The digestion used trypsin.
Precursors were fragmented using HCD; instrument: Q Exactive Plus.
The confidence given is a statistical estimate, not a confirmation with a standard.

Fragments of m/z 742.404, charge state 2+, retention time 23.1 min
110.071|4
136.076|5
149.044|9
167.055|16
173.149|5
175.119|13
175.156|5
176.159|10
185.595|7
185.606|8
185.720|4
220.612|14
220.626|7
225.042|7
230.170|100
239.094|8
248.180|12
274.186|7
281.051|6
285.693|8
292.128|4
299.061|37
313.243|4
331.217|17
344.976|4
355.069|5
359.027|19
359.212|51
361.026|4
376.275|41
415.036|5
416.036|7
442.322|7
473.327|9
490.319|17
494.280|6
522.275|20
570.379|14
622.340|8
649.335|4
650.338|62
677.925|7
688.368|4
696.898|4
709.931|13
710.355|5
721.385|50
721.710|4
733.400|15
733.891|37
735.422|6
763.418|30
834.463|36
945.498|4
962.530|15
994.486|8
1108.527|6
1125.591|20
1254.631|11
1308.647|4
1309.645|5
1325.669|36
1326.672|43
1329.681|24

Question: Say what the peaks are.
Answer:
136.076 Imm-Y
230.170 tag ion
292.128 internal YQ
331.217 a1
359.212 b1
376.275 y1
490.319 y2
494.280 a2
522.275 b2
622.340 a3
650.338 b3
721.385 y4
733.400 precursor-H2O++
733.891 precursor-NH3++
735.422 a4
763.418 b4
834.463 b5
945.498 y6-NH3
962.530 y6
994.486 b6
1108.527 b7
1125.591 y7

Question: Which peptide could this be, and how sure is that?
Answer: (+229.16)-EYQIAC(+57.02)NK(+229.16), very strong

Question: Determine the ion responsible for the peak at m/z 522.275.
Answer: The identity of the m/z 522.275 peak is b2: the first 2 residues (EY), charge 1+.

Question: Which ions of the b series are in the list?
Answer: b1, b2, b3, b4, b5, b6 and b7.

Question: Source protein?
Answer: Histidine kinase-, DNA gyrase B-, and HSP90-like ATPase (E8L03_11390, A0ABX6NH80), residues 506 to 513.